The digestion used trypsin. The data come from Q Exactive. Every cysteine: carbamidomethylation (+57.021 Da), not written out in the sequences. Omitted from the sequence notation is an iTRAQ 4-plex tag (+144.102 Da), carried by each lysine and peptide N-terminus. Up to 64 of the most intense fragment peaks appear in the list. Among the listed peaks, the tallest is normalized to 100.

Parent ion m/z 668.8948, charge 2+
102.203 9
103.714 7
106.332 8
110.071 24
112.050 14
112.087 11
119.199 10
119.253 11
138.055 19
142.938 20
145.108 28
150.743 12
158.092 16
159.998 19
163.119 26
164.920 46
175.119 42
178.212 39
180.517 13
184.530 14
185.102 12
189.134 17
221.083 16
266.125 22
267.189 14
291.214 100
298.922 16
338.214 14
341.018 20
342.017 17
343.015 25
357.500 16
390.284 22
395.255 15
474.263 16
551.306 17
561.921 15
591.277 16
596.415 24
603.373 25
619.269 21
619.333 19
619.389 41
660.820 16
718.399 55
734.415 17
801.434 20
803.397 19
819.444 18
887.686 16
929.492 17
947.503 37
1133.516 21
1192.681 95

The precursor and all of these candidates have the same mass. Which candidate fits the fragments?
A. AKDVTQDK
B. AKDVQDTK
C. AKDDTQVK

C, which is AKDDTQVK. b and y ions matched in the spectrum: 3 for A, 3 for B and 9 for C.

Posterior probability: 0.95
Ions assigned: cleaved tag 145.108, y1 291.214, y2 390.284, b6^2 474.263, b3 603.373, y4 619.389, b4 718.399, y5 734.415, b5-18 801.434, b5 819.444, b6-18 929.492, b6 947.503